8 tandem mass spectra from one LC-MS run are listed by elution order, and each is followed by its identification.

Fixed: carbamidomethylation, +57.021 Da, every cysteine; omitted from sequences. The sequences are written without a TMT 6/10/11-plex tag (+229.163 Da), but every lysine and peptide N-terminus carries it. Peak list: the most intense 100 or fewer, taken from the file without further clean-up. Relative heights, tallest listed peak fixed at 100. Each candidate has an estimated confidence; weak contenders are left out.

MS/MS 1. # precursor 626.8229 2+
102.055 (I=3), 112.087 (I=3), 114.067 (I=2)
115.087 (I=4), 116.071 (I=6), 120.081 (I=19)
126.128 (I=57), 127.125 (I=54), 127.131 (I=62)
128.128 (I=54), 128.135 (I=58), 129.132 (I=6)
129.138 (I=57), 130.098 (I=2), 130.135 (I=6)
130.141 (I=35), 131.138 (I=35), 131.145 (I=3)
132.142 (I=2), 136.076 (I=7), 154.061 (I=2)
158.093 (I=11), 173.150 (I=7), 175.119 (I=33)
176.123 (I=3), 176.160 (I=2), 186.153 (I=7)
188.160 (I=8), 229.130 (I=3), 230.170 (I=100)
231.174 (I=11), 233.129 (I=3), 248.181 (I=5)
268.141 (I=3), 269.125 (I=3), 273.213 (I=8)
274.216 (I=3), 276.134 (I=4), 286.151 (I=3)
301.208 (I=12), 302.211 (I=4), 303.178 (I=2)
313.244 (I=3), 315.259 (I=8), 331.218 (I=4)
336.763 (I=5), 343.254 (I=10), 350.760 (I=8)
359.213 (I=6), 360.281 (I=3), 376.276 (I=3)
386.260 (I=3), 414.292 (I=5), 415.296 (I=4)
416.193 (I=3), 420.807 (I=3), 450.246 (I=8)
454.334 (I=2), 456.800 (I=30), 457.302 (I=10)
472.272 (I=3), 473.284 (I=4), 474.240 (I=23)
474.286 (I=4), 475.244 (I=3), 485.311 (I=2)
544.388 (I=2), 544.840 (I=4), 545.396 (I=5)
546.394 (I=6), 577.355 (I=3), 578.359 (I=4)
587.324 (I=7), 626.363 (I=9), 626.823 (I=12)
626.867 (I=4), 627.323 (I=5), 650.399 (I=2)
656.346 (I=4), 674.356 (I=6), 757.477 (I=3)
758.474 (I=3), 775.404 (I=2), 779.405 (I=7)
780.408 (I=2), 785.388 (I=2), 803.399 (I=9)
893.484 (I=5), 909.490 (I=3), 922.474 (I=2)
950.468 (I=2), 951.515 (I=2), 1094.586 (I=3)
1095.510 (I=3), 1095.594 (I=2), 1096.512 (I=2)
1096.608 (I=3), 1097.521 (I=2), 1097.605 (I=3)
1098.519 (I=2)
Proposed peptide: EDLSEFQR
Match probability: 99%
Close rivals: none
Peak identities: imm E at 102.055, imm R-NH3 at 112.087, imm F at 120.081, reporter ion at 126.128, reporter ion at 127.125, reporter ion at 127.131, reporter ion at 128.128, reporter ion at 128.135, reporter ion at 129.132, reporter ion at 129.138, reporter ion at 130.135, reporter ion at 130.141, reporter ion at 131.138, reporter ion at 131.145, reporter ion M+1 at 132.142, y1-NH3 at 158.093, y1 at 175.119, y1 M+1 at 176.123, tag ion at 230.170, tag ion M+1 at 231.174, y2-NH3 at 286.151, y2 at 303.178, a1 at 331.218, b1 at 359.213, y3 at 450.246, b2 at 474.240, b2 M+1 at 475.244, b3 at 587.324, p++ at 626.823, p++ M+1 at 627.323, b4-H2O at 656.346, b4 at 674.356, a5 at 775.404, y6 at 779.405, y6 M+1 at 780.408, b5-H2O at 785.388, b5 at 803.399, a6 at 922.474, b6 at 950.468

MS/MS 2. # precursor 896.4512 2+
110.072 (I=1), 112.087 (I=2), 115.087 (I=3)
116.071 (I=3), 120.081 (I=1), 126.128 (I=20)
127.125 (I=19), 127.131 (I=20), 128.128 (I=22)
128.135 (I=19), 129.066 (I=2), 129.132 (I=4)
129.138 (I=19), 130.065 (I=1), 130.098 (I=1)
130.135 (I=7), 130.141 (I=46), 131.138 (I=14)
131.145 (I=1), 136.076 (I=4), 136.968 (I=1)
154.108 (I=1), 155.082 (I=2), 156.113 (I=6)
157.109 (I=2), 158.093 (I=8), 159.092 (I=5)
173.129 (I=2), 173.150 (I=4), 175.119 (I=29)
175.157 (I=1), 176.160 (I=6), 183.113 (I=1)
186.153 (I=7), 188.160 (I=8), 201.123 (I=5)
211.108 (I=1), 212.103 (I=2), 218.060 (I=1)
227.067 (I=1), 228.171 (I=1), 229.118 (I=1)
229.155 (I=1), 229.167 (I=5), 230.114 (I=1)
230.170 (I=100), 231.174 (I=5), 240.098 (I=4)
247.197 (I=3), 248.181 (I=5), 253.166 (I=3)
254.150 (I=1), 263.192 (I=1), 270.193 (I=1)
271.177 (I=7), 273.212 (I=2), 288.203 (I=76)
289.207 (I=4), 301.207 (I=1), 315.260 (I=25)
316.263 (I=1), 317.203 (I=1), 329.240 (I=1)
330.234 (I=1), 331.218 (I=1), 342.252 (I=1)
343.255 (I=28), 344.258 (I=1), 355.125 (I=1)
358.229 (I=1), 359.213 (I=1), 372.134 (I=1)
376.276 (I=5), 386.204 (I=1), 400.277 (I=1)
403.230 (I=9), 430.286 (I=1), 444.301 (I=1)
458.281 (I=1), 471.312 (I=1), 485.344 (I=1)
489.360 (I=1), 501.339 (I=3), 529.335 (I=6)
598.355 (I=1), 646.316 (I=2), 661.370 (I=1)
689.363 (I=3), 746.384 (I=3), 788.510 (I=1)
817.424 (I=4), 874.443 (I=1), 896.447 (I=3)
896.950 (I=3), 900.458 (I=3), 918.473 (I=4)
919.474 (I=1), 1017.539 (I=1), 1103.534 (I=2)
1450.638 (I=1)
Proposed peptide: IWCGATVEQDDLR
Match probability: 99%
Close rivals: none
Peak identities: imm R-NH3 at 112.087, reporter ion at 126.128, reporter ion at 127.125, reporter ion at 127.131, reporter ion at 128.128, reporter ion at 128.135, internal-GA at 129.066, reporter ion at 129.132, reporter ion at 129.138, reporter ion at 130.135, reporter ion at 130.141, reporter ion at 131.138, reporter ion at 131.145, y1-H2O at 157.109, y1-NH3 at 158.093, imm W at 159.092, internal-TV-CO at 173.129, y1 at 175.119, internal-TV-H2O at 183.113, internal-TV at 201.123, internal-VE-H2O at 211.108, internal-GAT-H2O at 212.103, internal-CG at 218.060, internal-VE at 229.118, internal-GAT at 230.114, tag ion at 230.170, tag ion M+1 at 231.174, y2-H2O at 270.193, y2-NH3 at 271.177, y2 at 288.203, y2 M+1 at 289.207, a1 at 315.260, a1 M+1 at 316.263, b1 at 343.255, b1 M+1 at 344.258, y3-NH3 at 386.204, y3 at 403.230, a2 at 501.339, b2 at 529.335, y5 at 646.316, a3 at 661.370, b3 at 689.363, b4 at 746.384, b5 at 817.424, p++ at 896.447, p++ M+1 at 896.950, b6-H2O at 900.458, b6 at 918.473, b6 M+1 at 919.474, b7 at 1017.539, y10 at 1103.534

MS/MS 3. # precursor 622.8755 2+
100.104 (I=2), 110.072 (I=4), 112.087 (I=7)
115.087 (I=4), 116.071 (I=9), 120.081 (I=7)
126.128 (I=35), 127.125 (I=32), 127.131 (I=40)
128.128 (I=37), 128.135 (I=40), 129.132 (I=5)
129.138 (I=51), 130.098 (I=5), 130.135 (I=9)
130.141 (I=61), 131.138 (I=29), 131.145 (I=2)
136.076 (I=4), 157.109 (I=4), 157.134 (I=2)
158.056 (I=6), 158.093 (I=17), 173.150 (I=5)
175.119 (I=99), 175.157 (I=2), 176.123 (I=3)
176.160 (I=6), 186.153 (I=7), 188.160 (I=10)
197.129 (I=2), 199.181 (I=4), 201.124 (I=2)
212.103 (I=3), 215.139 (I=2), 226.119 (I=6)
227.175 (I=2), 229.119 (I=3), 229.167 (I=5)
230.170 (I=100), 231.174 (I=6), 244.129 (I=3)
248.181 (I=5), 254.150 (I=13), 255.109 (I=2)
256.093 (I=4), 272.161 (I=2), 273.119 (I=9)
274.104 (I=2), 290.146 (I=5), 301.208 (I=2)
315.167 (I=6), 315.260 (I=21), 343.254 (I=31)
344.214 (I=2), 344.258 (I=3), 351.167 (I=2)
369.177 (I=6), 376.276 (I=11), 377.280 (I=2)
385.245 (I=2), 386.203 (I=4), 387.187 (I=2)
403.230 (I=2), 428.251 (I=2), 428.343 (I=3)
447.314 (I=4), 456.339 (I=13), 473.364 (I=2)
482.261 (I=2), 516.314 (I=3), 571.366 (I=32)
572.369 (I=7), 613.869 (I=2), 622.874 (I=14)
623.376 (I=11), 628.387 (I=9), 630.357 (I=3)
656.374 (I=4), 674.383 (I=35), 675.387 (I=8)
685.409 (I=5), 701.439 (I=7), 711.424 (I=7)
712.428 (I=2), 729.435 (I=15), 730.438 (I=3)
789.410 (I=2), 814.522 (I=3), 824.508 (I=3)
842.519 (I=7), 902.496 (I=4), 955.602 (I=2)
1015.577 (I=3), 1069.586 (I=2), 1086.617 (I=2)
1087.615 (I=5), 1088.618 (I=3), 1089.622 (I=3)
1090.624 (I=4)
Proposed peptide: LLDGTLIDR
Match probability: 99%
Close rivals: none
Peak identities: imm R-NH3 at 112.087, reporter ion at 126.128, reporter ion at 127.125, reporter ion at 127.131, reporter ion at 128.128, reporter ion at 128.135, reporter ion at 129.132, reporter ion at 129.138, reporter ion at 130.135, reporter ion at 130.141, reporter ion at 131.138, reporter ion at 131.145, y1-H2O at 157.109, y1-NH3 at 158.093, y1 at 175.119, y1 M+1 at 176.123, internal-TL-H2O at 197.129, internal-LI-CO at 199.181, internal-LD-CO at 201.124, internal-TL at 215.139, internal-LI at 227.175, internal-LD at 229.119, tag ion at 230.170, tag ion M+1 at 231.174, internal-GTL-H2O at 254.150, internal-DGT-H2O at 256.093, internal-GTL at 272.161, y2-NH3 at 273.119, internal-DGT at 274.104, y2 at 290.146, a1 at 315.260, b1 at 343.254, b1 M+1 at 344.258, internal-GTLI at 385.245, y3-NH3 at 386.203, internal-LDGT at 387.187, y3 at 403.230, a2 at 428.343, b2 at 456.339, y4 at 516.314, b3 at 571.366, b3 M+1 at 572.369, p-H2O++ at 613.869, p++ at 622.874, p++ M+1 at 623.376, b4 at 628.387, y6-H2O at 656.374, y6 at 674.383, y6 M+1 at 675.387, a5 at 701.439, b5-H2O at 711.424, b5-H2O M+1 at 712.428, b5 at 729.435, b5 M+1 at 730.438, y7 at 789.410, a6 at 814.522, b6-H2O at 824.508, b6 at 842.519, y8 at 902.496, b7 at 955.602

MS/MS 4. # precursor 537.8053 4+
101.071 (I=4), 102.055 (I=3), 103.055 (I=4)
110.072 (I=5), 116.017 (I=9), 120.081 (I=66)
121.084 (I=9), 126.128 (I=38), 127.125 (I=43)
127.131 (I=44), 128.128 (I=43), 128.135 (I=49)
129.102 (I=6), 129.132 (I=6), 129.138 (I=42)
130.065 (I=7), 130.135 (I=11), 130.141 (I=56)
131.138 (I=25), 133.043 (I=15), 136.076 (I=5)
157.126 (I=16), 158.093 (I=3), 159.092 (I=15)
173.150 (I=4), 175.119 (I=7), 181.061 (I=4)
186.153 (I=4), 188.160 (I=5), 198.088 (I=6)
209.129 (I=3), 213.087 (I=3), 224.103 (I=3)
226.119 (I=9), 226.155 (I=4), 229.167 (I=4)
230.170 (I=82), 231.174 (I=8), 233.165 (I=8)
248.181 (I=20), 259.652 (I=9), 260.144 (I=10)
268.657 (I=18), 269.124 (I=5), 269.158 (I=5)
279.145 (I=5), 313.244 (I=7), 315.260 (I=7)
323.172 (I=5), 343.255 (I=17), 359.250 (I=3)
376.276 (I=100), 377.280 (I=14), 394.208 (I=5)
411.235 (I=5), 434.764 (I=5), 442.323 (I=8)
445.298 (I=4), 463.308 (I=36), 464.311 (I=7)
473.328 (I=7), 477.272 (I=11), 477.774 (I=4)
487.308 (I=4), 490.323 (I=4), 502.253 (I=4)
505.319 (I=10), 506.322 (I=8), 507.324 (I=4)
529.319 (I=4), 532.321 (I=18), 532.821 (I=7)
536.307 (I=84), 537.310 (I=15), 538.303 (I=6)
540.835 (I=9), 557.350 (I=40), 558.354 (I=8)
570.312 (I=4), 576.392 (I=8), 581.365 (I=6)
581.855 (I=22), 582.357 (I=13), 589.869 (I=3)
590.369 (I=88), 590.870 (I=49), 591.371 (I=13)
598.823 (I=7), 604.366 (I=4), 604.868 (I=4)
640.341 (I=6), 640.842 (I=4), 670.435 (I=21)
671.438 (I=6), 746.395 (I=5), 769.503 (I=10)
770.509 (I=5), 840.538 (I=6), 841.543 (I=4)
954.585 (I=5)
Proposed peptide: REPGNLGWGTQFLSK
Match probability: 99%
Close rivals: none
Peak identities: imm Q at 101.071, imm E at 102.055, imm F at 120.081, imm F M+1 at 121.084, reporter ion at 126.128, reporter ion at 127.125, reporter ion at 127.131, reporter ion at 128.128, reporter ion at 128.135, reporter ion at 129.132, reporter ion at 129.138, reporter ion at 130.135, reporter ion at 130.141, reporter ion at 131.138, imm W at 159.092, tag ion at 230.170, tag ion M+1 at 231.174, internal-PGN at 269.124, y1-NH3 at 359.250, y1 at 376.276, y1 M+1 at 377.280, y2-H2O at 445.298, y2 at 463.308, y2 M+1 at 464.311, b7++ at 477.272, b7++ M+1 at 477.774, b8++ at 570.312, y3 at 576.392, b9++ at 598.823, b10-H2O++ at 640.341, b10-H2O++ M+1 at 640.842

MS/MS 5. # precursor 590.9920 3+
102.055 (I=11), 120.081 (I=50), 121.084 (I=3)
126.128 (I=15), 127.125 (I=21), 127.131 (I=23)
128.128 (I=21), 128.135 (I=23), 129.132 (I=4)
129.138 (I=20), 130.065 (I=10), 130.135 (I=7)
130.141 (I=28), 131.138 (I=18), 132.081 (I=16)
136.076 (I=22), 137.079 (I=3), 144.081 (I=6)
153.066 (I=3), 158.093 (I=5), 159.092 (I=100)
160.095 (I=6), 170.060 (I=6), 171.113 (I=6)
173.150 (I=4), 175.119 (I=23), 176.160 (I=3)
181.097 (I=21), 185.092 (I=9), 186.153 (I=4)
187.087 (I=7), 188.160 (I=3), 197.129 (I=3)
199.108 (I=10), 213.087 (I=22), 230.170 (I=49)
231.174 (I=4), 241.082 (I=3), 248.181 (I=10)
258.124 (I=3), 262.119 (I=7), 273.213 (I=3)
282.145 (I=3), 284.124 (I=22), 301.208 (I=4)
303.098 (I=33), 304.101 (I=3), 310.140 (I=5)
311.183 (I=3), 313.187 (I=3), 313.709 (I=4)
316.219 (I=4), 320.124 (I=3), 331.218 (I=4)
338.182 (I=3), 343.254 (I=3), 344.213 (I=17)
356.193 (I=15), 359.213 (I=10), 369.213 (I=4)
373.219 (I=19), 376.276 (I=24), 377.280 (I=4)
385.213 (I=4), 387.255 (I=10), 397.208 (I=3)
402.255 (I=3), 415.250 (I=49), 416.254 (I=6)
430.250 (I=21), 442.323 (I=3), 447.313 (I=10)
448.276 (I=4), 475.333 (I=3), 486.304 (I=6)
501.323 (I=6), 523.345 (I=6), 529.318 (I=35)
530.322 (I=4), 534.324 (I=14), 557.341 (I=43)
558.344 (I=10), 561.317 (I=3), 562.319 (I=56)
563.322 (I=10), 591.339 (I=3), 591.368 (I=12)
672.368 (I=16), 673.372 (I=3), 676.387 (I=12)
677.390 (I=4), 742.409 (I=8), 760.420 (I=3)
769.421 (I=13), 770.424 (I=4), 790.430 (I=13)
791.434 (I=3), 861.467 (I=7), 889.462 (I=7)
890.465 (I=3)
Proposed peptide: NAFPTELPDALPTR
Match probability: 99%
Close rivals: none
Peak identities: imm E at 102.055, imm F at 120.081, imm F M+1 at 121.084, reporter ion at 126.128, reporter ion at 127.125, reporter ion at 127.131, reporter ion at 128.128, reporter ion at 128.135, reporter ion at 129.132, reporter ion at 129.138, reporter ion at 130.135, reporter ion at 130.141, reporter ion at 131.138, y1-NH3 at 158.093, y1 at 175.119, tag ion at 230.170, tag ion M+1 at 231.174, internal-PDA at 284.124, a1 at 316.219, b1 at 344.213, y3-NH3 at 356.193, y3 at 373.219, y7++ at 385.213, a2 at 387.255, internal-LPDA at 397.208, b2 at 415.250, b2 M+1 at 416.254, y4 at 486.304, a3 at 534.324, y5 at 557.341, y5 M+1 at 558.344, b3 at 562.319, b3 M+1 at 563.322, y6 at 672.368, y6 M+1 at 673.372, b5-H2O at 742.409, b5 at 760.420, y7 at 769.421, y7 M+1 at 770.424, a6 at 861.467, b6 at 889.462, b6 M+1 at 890.465

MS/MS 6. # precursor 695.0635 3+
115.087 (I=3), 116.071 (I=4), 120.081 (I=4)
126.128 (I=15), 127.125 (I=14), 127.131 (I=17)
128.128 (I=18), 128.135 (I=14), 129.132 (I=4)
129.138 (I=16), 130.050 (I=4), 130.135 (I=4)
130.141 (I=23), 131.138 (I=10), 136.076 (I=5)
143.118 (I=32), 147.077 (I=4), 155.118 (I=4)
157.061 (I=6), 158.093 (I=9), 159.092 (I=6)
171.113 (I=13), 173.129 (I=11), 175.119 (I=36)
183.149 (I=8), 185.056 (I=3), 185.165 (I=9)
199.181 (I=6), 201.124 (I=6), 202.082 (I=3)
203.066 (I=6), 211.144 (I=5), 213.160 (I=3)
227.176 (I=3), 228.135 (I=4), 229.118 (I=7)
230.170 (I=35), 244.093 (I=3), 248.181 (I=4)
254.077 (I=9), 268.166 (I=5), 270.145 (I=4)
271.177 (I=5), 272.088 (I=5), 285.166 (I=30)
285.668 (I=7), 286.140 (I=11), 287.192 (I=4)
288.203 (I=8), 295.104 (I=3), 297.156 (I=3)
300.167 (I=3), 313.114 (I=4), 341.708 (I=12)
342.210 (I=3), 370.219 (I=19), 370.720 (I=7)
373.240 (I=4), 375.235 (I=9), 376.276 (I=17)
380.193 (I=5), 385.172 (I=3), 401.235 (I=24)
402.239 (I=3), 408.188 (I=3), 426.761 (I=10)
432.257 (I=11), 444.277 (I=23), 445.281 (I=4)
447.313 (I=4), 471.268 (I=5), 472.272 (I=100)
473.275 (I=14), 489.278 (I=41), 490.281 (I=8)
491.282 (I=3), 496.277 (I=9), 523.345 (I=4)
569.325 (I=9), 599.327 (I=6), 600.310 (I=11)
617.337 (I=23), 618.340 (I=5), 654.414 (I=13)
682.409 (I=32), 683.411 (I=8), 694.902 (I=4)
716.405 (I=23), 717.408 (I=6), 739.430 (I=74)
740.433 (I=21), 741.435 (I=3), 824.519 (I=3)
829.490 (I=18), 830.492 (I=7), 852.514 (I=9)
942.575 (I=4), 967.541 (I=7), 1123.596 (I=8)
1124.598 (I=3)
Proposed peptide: GNAPLGIDSSILVQGGSLR
Match probability: 99%
Close rivals: none
Peak identities: reporter ion at 126.128, reporter ion at 127.125, reporter ion at 127.131, reporter ion at 128.128, reporter ion at 128.135, reporter ion at 129.132, reporter ion at 129.138, reporter ion at 130.135, reporter ion at 130.141, reporter ion at 131.138, internal-LG-CO at 143.118, y1-NH3 at 158.093, internal-LG at 171.113, internal-SI-CO at 173.129, y1 at 175.119, internal-PL-CO at 183.149, internal-DS-H2O at 185.056, internal-LV-CO at 185.165, internal-IL-CO at 199.181, internal-SI at 201.124, internal-GGS at 202.082, internal-DS at 203.066, internal-PL at 211.144, internal-LV at 213.160, internal-IL at 227.176, internal-VQ at 228.135, internal-ID at 229.118, tag ion at 230.170, internal-PLG at 268.166, y2-NH3 at 271.177, internal-GID at 286.140, b1 at 287.192, y2 at 288.203, y6-H2O++ at 300.167, a2 at 373.240, y3 at 375.235, b2 at 401.235, b2 M+1 at 402.239, y4 at 432.257, a3 at 444.277, a3 M+1 at 445.281, y5-H2O at 471.268, b3 at 472.272, b3 M+1 at 473.275, y5 at 489.278, y5 M+1 at 490.281, y5 M+2 at 491.282, internal-PLGID at 496.277, b4 at 569.325, y6-H2O at 599.327, y6-NH3 at 600.310, y6 at 617.337, y6 M+1 at 618.340, a5 at 654.414, b5 at 682.409, b5 M+1 at 683.411, y7 at 716.405, y7 M+1 at 717.408, b6 at 739.430, b6 M+1 at 740.433, b6 M+2 at 741.435, a7 at 824.519, y8 at 829.490, y8 M+1 at 830.492, b7 at 852.514, y9 at 942.575, b8 at 967.541, b10-H2O at 1123.596, b10-H2O M+1 at 1124.598

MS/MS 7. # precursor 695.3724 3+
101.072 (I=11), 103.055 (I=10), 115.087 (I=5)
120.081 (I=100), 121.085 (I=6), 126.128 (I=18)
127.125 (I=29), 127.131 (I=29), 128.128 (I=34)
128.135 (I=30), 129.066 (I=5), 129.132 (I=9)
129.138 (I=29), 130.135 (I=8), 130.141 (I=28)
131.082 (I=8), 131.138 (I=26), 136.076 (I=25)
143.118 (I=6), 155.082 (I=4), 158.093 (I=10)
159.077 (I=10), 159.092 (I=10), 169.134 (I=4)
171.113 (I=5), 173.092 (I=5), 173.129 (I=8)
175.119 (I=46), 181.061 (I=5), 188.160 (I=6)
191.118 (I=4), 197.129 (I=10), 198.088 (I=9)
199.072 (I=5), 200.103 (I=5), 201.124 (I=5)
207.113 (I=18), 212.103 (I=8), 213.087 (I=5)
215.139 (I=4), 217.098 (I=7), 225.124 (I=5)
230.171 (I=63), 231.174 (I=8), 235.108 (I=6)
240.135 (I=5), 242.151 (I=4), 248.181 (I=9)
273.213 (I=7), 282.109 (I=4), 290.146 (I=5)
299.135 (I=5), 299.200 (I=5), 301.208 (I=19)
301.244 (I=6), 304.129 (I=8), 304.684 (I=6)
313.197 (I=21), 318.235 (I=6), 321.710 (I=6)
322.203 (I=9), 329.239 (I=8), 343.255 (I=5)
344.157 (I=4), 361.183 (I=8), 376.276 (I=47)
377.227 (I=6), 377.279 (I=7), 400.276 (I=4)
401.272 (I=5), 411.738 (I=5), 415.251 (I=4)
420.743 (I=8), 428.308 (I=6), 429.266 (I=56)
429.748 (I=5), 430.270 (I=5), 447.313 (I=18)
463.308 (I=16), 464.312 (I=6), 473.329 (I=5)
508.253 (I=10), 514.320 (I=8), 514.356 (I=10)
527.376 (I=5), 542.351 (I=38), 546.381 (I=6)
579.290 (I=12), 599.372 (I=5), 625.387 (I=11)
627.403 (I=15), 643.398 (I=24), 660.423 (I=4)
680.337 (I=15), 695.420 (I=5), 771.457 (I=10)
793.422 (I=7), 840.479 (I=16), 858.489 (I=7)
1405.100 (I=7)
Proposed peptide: AQLTQSFSAQLTAFADR
Match probability: 99%
Close rivals: none
Peak identities: imm Q at 101.072, imm F at 120.081, imm F M+1 at 121.085, reporter ion at 126.128, reporter ion at 127.125, reporter ion at 127.131, reporter ion at 128.128, reporter ion at 128.135, reporter ion at 129.132, reporter ion at 129.138, reporter ion at 130.135, reporter ion at 130.141, internal-SA-CO at 131.082, reporter ion at 131.138, internal-TA-H2O at 155.082, y1-NH3 at 158.093, internal-SA at 159.077, internal-TA at 173.092, y1 at 175.119, internal-LT-H2O at 197.129, internal-AQ at 200.103, internal-SF-CO at 207.113, internal-LT at 215.139, internal-SF-H2O at 217.098, tag ion at 230.171, tag ion M+1 at 231.174, internal-SF at 235.108, internal-QL at 242.151, a1 at 273.213, y2 at 290.146, b1 at 301.208, y3-NH3 at 344.157, y3 at 361.183, a2 at 401.272, b2 at 429.266, b2 M+1 at 430.270, y4 at 508.253, a3 at 514.356, b3 at 542.351, y5 at 579.290, b4-H2O at 625.387, b4 at 643.398, y6 at 680.337, b5 at 771.457, y7 at 793.422, b6-H2O at 840.479, b6 at 858.489

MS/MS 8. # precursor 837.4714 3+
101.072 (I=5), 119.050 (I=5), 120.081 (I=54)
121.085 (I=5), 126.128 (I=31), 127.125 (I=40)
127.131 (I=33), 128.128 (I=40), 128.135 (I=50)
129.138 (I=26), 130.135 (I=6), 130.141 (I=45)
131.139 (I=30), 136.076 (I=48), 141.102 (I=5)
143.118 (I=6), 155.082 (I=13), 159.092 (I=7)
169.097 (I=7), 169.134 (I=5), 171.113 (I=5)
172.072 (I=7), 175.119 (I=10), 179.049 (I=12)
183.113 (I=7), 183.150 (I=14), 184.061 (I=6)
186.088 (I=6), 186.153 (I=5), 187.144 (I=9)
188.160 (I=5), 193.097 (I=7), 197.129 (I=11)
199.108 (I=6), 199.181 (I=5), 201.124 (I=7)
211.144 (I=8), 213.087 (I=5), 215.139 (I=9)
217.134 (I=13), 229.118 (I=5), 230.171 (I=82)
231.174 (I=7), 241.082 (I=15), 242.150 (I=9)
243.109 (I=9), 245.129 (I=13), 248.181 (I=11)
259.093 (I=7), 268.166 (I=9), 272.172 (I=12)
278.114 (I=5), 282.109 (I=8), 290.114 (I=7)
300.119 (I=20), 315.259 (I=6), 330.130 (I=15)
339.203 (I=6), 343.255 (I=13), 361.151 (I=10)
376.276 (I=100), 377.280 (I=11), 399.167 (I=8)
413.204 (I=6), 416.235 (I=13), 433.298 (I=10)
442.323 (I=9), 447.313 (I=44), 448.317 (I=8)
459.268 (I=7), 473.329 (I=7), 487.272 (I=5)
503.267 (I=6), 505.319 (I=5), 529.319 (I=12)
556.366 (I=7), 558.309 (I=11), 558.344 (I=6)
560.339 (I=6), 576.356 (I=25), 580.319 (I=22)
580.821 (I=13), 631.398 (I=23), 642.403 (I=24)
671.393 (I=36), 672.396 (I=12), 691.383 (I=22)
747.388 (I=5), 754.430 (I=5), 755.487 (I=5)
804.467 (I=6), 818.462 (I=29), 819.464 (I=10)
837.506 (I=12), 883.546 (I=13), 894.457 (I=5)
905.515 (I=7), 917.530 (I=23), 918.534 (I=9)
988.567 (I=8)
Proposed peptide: LVNDFVANGYGLLTLDEAK
Match probability: 99%
Close rivals: none
Peak identities: imm F at 120.081, imm F M+1 at 121.085, reporter ion at 126.128, reporter ion at 127.125, reporter ion at 127.131, reporter ion at 128.128, reporter ion at 128.135, reporter ion at 129.138, reporter ion at 130.135, reporter ion at 130.141, reporter ion at 131.139, imm Y at 136.076, tag ion at 230.171, tag ion M+1 at 231.174, internal-ANG at 243.109, internal-GYG at 278.114, a1 at 315.259, b1 at 343.255, y1 at 376.276, y1 M+1 at 377.280, b2 at 442.323, y2 at 447.313, y2 M+1 at 448.317, b3 at 556.366, y3-H2O at 558.344, y3 at 576.356, b4 at 671.393, b4 M+1 at 672.396, y4 at 691.383, y5 at 804.467, b5 at 818.462, b5 M+1 at 819.464, y6 at 905.515, b6 at 917.530, b6 M+1 at 918.534, b7 at 988.567

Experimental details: The analysed material came from Emiliania huxleyi. Protein digestion was performed with trypsin. The instrument in this experiment was Q Exactive HF; ions were fragmented by HCD.